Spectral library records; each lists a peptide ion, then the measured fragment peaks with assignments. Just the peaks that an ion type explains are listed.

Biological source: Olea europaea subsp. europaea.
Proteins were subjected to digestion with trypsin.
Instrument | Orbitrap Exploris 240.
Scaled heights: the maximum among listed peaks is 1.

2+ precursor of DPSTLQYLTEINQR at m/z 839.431
```text
136.076=0.138 immonium Y
175.119=0.164 y1
185.092=0.292 a2
187.144=0.102 internal-TL-CO
213.087=0.189 b2
215.139=0.056 internal-TL
242.150=0.065 internal-LQ
282.109=0.232 b3-H2O
300.118=0.132 b3
303.177=0.089 y2
383.155=0.487 b4-H2O
401.166=0.102 b4
417.221=0.147 y3
486.256=0.098 a5
496.241=0.200 b5-H2O
514.249=0.146 b5
530.305=0.182 y4
642.312=0.163 b6
659.348=0.173 y5
760.394=0.560 y6
805.368=0.088 b7
873.477=0.583 y7
1036.542=1.000 y8
1146.589=0.083 y9-H2O
1147.576=0.188 y9-NH3
1164.602=0.918 y9
1277.682=0.454 y10
1378.728=0.188 y11
1465.763=0.149 y12
```
Estimated confidence: very strong

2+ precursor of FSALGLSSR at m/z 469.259
```text
120.081=0.755 immonium F
131.081=1.000 internal-SA-CO
157.133=0.145 internal-AL-CO
158.093=0.044 y1-NH3
159.076=0.472 internal-SA
175.118=0.067 y1
185.129=0.071 internal-AL
207.112=0.239 a2
217.097=0.308 b2-H2O
235.107=0.127 b2
272.162=0.054 internal-SAL
288.133=0.266 b3-H2O
306.144=0.060 b3
332.157=0.041 y3-NH3
349.184=0.079 y3
462.263=0.070 y4
519.288=0.667 y5
632.374=0.277 y6
703.409=0.447 y7
790.440=0.348 y8
```
Estimated confidence: very strong

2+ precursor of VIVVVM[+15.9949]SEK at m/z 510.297
```text
129.102=0.185 y1-H2O
130.086=0.106 y1-NH3
147.113=0.249 y1
171.149=0.184 internal-VV-CO
185.165=1.000 a2
199.143=0.127 internal-VV
213.160=0.472 b2
214.161=0.106 b2 iso1
363.189=0.147 y3
446.228=0.080 y4-CH4SO
545.296=0.081 y5-CH4SO
609.291=0.215 y5
644.356=0.124 y6-CH4SO
708.356=0.207 y6
743.425=0.304 y7-CH4SO
744.430=0.346 b7
807.428=0.390 y7
```
Estimated confidence: very strong

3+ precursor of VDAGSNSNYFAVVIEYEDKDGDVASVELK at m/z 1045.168
```text
120.081=0.356 immonium F
129.102=0.317 y1-H2O
136.075=0.359 immonium Y
147.113=0.254 y1
187.108=0.273 a2
202.082=0.214 internal-SN
215.102=1.000 b2
260.197=0.386 y2
286.140=0.207 b3
389.243=0.236 y3
745.448=0.191 y7
905.439=0.245 y16^2
917.494=0.308 y9
954.975=0.256 y17^2
955.477=0.430 y17^2 iso1
1032.522=0.319 y10
1040.024=0.271 y19^2
1040.529=0.473 y19^2 iso1
1113.558=0.239 y20^2
1275.645=0.198 y12
1404.668=0.310 y13
1567.744=0.307 y14
1568.758=0.375 y14 iso1
1696.810=0.377 y15
1809.878=0.303 y16
```
Estimated confidence: very strong